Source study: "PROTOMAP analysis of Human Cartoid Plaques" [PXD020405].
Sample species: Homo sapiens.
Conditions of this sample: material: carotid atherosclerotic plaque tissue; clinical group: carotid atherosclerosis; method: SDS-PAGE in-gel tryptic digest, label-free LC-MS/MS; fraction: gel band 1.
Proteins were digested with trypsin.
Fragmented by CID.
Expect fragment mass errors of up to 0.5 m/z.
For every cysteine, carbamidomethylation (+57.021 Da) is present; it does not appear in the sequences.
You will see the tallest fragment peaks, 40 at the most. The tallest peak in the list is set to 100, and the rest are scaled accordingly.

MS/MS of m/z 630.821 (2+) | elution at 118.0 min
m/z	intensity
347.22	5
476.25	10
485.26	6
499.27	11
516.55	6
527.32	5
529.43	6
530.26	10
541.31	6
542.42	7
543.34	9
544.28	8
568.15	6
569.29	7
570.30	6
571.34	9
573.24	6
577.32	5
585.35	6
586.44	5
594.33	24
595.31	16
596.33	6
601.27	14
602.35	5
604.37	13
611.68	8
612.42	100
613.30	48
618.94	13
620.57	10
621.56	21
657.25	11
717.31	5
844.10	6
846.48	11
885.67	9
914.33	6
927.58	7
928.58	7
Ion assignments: y3 = 347.22 | y4 = 476.25 | b5 = 544.28 | y5 = 604.37 | b6 = 657.25 | y7 = 846.48 | b8 = 914.33
Call: (fo)-SLGEEIQESLK
Assignment confidence: very likely, 85%
Formula: C53H89N13O22; Explained intensity: 14%; Backbone bonds with an ion: 5 of 10; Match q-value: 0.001; Protein match: Nestin (NES, P48681)